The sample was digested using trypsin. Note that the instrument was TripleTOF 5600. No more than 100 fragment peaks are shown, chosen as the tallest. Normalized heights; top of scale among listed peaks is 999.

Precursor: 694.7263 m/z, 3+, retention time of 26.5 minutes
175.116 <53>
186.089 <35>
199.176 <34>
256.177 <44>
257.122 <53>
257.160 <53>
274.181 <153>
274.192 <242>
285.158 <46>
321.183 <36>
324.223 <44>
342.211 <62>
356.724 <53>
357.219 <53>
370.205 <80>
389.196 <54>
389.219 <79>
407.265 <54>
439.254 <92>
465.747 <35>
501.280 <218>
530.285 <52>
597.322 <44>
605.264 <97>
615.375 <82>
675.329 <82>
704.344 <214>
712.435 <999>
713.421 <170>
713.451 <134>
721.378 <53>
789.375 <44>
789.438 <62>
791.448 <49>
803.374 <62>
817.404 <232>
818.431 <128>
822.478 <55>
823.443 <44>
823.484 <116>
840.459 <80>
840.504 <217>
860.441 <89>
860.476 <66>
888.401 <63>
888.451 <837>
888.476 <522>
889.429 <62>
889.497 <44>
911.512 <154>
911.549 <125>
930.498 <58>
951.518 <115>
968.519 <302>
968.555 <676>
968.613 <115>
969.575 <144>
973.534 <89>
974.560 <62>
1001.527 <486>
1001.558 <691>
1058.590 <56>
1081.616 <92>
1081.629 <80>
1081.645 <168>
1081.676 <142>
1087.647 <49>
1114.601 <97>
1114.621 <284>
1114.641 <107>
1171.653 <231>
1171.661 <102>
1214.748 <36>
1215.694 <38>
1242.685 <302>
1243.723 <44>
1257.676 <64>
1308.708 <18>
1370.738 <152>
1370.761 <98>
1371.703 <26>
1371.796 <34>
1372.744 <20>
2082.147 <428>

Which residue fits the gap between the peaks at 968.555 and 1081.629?
The spacing comes out at 113.074. That corresponds to leucine or isoleucine (L/I), residue mass 113.084.

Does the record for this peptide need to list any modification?
The answer is no.

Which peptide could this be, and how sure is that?
AFRDDVLAILGAQPLIDVR
Confidence: very high
Lower-ranked matches: none found

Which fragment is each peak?
175.116 [y1], 274.192 [y2], 389.219 [y3], 615.375 [y5], 712.435 [y6], 356.724 [y6++], 840.504 [y7], 911.549 [y8], 968.555 [y9], 1081.629 [y10], 605.264 [b5], 704.344 [b6], 817.404 [b7], 888.451 [b8], 1001.527 [b9], 501.280 [b9++], 1114.621 [b10], 1171.653 [b11], 1242.685 [b12], 1370.738 [b13], 256.177 [y2-H2O], 257.160 [y2-NH3], 822.478 [y7-H2O], 823.484 [y7-NH3], 951.518 [y9-NH3], 257.122 [GAQ internal], 439.254 [PLID internal]

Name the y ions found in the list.
y1, y2, y3, y5, y6, y7, y8, y9 and y10.

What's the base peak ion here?
Peak at m/z 712.435, assigned y6: the last 6 residues (PLIDVR), charge 1+.